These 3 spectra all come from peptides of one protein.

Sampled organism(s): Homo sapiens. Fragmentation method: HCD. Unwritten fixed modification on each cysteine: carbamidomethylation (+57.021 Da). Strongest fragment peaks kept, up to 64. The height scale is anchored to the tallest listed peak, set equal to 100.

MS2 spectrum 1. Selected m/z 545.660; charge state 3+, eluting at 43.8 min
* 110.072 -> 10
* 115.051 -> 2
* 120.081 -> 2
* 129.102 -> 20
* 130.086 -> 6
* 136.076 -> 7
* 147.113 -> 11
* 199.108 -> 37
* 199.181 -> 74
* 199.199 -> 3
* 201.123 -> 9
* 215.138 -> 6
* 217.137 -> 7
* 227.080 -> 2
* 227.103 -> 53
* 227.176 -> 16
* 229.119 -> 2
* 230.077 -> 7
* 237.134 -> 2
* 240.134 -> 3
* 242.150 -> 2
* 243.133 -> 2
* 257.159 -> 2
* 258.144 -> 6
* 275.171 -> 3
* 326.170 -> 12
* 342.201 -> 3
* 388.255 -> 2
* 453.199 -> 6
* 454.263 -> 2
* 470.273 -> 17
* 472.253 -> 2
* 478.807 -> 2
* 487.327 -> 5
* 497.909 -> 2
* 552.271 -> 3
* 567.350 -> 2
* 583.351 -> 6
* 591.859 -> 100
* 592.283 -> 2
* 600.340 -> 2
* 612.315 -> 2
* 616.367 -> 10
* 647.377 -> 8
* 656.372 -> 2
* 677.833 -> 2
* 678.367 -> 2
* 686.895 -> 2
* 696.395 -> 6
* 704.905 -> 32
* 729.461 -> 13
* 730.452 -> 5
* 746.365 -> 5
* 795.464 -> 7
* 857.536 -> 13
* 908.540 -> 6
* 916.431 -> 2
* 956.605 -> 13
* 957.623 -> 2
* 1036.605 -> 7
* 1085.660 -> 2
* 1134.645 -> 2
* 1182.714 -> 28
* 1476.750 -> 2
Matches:
* LIPEPEVKIEVLQK, probability 90%
Peak annotations:
mz,ion
591.859,y10 2+
199.181,a2
227.103,internal PE
199.108,internal PE-CO
704.905,y12 2+
1182.714,y10
129.102,y1-H2O
470.273,y12 3+
227.176,b2
729.461,y6
857.536,y7
956.605,y8
326.170,internal PEV
147.113,y1
616.367,y5
201.123,internal EV-CO
647.377,y11-H2O 2+
258.144,y2-NH3
130.086,y1-NH3
453.199,internal PEPE
696.395,y12-NH3 2+
583.351,y10-NH3 2+
215.138,internal IE-CO
487.327,y4
552.271,internal PEPEV
275.171,y2
342.201,internal IEV
388.255,y3
478.807,y8 2+
257.159,y2-H2O
656.372,y11 2+
243.133,internal IE
1085.660,y9
229.119,internal EV
567.350,internal PEVKI
242.150,internal LQ

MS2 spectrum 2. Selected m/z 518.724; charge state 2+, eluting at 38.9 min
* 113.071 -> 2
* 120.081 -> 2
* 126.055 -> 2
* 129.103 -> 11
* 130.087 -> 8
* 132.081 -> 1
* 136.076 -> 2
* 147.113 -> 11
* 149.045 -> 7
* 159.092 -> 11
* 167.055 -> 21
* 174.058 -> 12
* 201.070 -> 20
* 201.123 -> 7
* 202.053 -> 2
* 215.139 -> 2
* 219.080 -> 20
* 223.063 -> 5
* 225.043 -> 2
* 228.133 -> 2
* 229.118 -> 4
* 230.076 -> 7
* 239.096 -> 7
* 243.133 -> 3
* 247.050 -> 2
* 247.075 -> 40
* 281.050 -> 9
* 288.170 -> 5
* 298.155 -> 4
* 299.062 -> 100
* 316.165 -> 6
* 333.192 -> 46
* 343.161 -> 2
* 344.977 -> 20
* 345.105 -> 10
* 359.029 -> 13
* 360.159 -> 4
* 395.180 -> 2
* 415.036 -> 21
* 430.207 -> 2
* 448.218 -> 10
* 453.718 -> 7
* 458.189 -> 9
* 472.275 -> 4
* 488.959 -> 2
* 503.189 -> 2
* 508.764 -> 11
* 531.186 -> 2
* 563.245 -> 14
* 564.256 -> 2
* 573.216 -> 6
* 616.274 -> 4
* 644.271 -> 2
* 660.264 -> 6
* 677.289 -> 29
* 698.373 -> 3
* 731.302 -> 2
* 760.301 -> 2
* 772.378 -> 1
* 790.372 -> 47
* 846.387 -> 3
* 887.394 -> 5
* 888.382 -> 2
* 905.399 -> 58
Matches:
* MDLNDDWK, probability 99%
Peak annotations:
mz,ion
905.399,y7
790.372,y6
333.192,y2
247.075,b2
677.289,y5
219.080,a2
563.245,y4
159.092,imm. W
147.113,y1
129.103,y1-H2O
345.105,internal NDD
448.218,y3
458.189,internal DLND
130.087,y1-NH3
201.123,internal DL-CO
230.076,internal ND
316.165,y2-NH3
660.264,y5-NH3
887.394,y7-H2O
360.159,b3
229.118,internal DL
343.161,internal DLN
430.207,y3-H2O
228.133,internal LN
531.186,internal NDDW

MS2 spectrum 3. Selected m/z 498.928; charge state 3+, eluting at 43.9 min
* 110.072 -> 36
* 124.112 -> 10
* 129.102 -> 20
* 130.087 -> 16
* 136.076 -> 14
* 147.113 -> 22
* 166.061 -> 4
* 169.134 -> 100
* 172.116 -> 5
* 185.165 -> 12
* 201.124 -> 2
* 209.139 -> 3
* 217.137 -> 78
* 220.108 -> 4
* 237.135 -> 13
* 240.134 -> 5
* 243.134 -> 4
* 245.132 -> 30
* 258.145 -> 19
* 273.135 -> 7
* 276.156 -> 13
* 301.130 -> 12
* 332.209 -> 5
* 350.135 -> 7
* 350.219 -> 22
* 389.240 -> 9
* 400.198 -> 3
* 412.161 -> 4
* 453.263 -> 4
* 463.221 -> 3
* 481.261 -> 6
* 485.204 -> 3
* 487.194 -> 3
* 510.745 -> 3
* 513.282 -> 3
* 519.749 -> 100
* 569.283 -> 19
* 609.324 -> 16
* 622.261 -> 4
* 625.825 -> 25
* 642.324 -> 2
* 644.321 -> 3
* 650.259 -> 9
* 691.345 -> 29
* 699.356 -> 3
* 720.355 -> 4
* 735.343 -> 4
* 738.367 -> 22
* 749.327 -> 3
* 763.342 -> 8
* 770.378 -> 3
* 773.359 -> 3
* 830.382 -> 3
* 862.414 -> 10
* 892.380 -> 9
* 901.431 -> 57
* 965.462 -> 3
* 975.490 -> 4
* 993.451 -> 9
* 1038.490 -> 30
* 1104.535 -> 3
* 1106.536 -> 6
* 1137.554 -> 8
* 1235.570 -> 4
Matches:
* LMLVHYEGYLEK, probability 99%
Peak annotations:
mz,ion
519.749,y8 2+
217.137,a2
901.431,y7
110.072,imm. H
245.132,b2
1038.490,y8
691.345,y11 2+
625.825,y10 2+
147.113,y1
738.367,y6
350.219,internal LVH
129.102,y1-H2O
258.145,y2-H2O
569.283,y9 2+
609.324,y5
130.087,y1-NH3
136.076,imm. Y
237.135,internal VH
276.156,y2
301.130,internal HY
389.240,y3
1137.554,y9
350.135,internal YEG
273.135,internal HY-CO
481.261,internal MLVH
1106.536,b9
243.134,internal LE
720.355,y6-H2O
209.139,internal VH-CO
400.198,internal VHY
463.221,internal EGYL
513.282,internal LVHY
510.745,y8-H2O 2+
487.194,internal HYEG

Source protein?
Peptidyl-prolyl cis-trans isomerase FKBP14 (FKBP14, Q9NWM8).

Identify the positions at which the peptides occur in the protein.
LIPEPEVKIEVLQK (21-34), LMLVHYEGYLEK (47-58), MDLNDDWK (147-154).

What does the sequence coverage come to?
The protein has 211 residues and they cover 34 of them (16%).